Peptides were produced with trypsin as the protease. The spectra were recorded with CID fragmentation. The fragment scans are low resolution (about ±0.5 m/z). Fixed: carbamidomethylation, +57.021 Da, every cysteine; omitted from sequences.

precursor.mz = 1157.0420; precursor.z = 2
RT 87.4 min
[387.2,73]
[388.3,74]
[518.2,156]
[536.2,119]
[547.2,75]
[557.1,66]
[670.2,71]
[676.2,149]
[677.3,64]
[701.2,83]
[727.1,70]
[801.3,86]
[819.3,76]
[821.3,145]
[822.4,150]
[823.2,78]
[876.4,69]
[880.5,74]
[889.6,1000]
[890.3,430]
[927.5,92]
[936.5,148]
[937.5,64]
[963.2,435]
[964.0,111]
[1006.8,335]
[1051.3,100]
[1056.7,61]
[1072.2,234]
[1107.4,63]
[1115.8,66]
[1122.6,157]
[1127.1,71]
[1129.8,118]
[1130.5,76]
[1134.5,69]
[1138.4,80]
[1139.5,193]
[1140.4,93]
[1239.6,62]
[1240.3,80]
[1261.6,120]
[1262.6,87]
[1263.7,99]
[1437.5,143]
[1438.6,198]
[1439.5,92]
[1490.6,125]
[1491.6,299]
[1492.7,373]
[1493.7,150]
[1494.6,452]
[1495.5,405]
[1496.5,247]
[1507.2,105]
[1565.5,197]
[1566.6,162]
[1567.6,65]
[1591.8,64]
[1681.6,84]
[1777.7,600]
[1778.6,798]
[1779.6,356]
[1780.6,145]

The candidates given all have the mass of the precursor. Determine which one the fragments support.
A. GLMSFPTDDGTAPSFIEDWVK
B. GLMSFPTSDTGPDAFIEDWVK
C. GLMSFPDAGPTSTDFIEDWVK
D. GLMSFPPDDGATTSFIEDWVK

Pick C, GLMSFPDAGPTSTDFIEDWVK. b and y ions matched in the spectrum: 11 for A, 12 for B, 17 for C and 10 for D.

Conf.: 98%
Marked peaks: 518.2 b5-H2O, 536.2 b5, 547.2 y4, 676.2 y5, 677.3 y5 iso1, 801.3 b8-H2O, 819.3 b8, 876.4 b9, 880.5 y16-H2O^2, 889.6 y16^2, 936.5 y7, 937.5 y7 iso1, 963.2 y17^2, 1006.8 y18^2, 1051.3 y8, 1072.2 y19^2, 1134.5 y9-H2O, 1239.6 y10, 1437.5 y12, 1494.6 y13, 1495.5 y13 iso1, 1565.5 y14, 1566.6 y14 iso1, 1777.7 y16, 1778.6 y16 iso1